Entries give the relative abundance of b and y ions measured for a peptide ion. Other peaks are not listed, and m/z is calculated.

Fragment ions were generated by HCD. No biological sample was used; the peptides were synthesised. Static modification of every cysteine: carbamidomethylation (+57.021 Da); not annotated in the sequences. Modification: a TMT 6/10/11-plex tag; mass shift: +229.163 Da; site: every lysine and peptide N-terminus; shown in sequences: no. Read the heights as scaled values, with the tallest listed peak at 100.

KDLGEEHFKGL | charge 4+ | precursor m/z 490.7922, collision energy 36
132.1019(2) y(1)
189.1234(2) y(2)
294.2177(1) b(1)++
347.2285(1) y(4)++
351.7312(17) b(2)++
408.2732(2) b(3)++
415.7579(9) y(5)++
423.2397(31) b(7)+++
436.7839(8) b(4)++
472.2625(4) b(8)+++
480.2792(4) y(6)++
501.3052(47) b(5)++
546.3813(36) y(3)
565.8265(100) b(6)++
591.3485(1) b(9)+++
629.8533(3) y(9)++
634.3560(22) b(7)++
693.4497(27) y(4)
830.5086(1) y(5)
1130.6458(2) b(6)

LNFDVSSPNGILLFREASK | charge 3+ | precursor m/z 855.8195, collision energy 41
343.2543(49) b(1)
376.2757(19) y(1)
410.2479(1) y(5)++
457.2972(43) b(2)
463.3078(21) y(2)
483.7821(1) y(6)++
534.3448(21) y(3)
540.3242(1) y(7)++
596.8662(2) y(8)++
604.3656(15) b(3)
663.3875(17) y(4)
681.9189(1) y(10)++
719.3926(100) b(4)
787.4668(6) y(12)++
818.4610(21) b(5)
819.4886(8) y(5)
830.9828(1) y(13)++
874.4988(2) y(14)++
905.4930(18) b(6)
924.0330(2) y(15)++
966.5570(3) y(6)
981.5465(2) y(16)++
992.5250(17) b(7)
1079.6411(3) y(7)
1192.7251(4) y(8)
1203.6207(3) b(9)
1260.6422(6) b(10)
1362.8307(2) y(10)
1373.7262(1) b(11)
1476.8735(2) y(11)
1573.9264(7) y(12)
1660.9584(2) y(13)
1747.9904(2) y(14)

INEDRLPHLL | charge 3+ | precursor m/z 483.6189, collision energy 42
132.1019(3) y(1)
245.1860(6) y(2)
343.2543(11) b(1)
382.2449(1) y(3)
429.2375(100) b(5)++
457.2972(9) b(2)
479.2976(1) y(4)
485.7796(29) b(6)++
534.3060(23) b(7)++
586.3398(9) b(3)
602.8354(14) b(8)++
701.3668(13) b(4)
857.4678(2) b(5)
1067.6046(1) b(7)

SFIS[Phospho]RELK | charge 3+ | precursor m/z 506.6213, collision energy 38
245.1835(6) y(2)++
317.2022(12) b(1)
376.2757(100) y(1)
387.7554(21) y(4)++
464.2707(41) b(2)
489.3598(62) y(2)
577.3547(14) b(3)
618.4024(51) y(3)

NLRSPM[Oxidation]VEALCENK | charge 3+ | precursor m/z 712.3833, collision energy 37
307.2028(17) b(3)++
344.2131(9) b(1)
350.7188(12) b(4)++
376.2757(39) y(1)
390.1996(13) y(4)++
399.2452(2) b(5)++
446.7416(3) y(5)++
457.2972(8) b(2)
472.7629(10) b(6)++
490.3187(60) y(2)
522.2971(4) b(7)++
586.8184(33) b(8)++
613.3983(4) b(3)
619.3613(60) y(3)
622.3370(28) b(9)++
678.8790(13) b(10)++
700.4304(6) b(4)
758.8943(8) b(11)++
779.3919(100) y(4)
823.4156(6) b(12)++
839.9263(3) y(12)++
892.4760(38) y(5)
896.4684(3) y(13)++
944.5185(4) b(6)
963.5131(38) y(6)
1092.5557(19) y(7)
1172.6295(6) b(8)
1191.6241(7) y(8)
1243.6666(5) b(9)
1356.7507(3) b(10)
1759.8668(3) b(13)

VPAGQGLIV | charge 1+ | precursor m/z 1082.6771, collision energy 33
231.1703(1) y(2)
329.2386(100) b(1)
426.2914(6) b(2)
497.3285(18) b(3)
554.3500(11) b(4)
586.3559(2) y(6)
682.4086(21) b(5)
739.4300(22) b(6)
754.4457(51) y(8)
852.5141(40) b(7)
965.5981(22) b(8)

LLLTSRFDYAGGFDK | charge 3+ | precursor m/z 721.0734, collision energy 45
343.2543(100) b(1)
376.2757(97) y(1)
456.3383(88) b(2)
491.3027(24) y(2)
569.4224(55) b(3)
588.3529(22) b(8)++
638.3711(8) y(3)
670.4701(28) b(4)
695.3926(10) y(4)
752.4140(26) y(5)
757.5021(9) b(5)
823.4511(17) y(6)
893.4723(2) b(14)++
986.5145(11) y(7)
1101.5414(4) y(8)
1175.6986(5) b(8)
1248.6099(4) y(9)

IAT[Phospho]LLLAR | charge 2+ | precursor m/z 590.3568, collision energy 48
175.1190(100) y(1)
246.1561(18) y(2)
343.2543(44) b(1)
359.2401(14) y(3)
414.2914(23) b(2)
472.3242(12) y(4)
585.4083(13) y(5)
821.4735(2) b(5)

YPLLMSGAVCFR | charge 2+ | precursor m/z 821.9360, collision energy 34
175.1190(12) y(1)
322.1874(3) y(2)
393.2336(82) b(1)
482.2180(5) y(3)
603.3704(7) b(3)
625.8228(4) y(11)++
716.4544(11) b(4)
796.3770(14) y(7)
847.4949(7) b(5)
927.4175(14) y(8)
991.5484(4) b(7)
1040.5016(13) y(9)
1062.5856(10) b(8)
1153.5857(8) y(10)
1161.6539(7) b(9)
1250.6384(100) y(11)
1468.7531(3) b(11)

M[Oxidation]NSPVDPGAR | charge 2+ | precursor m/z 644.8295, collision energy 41
175.1190(11) y(1)
377.2056(1) b(1)
400.2303(100) y(4)
578.2806(1) b(3)
711.3784(2) y(7)
889.4287(2) b(6)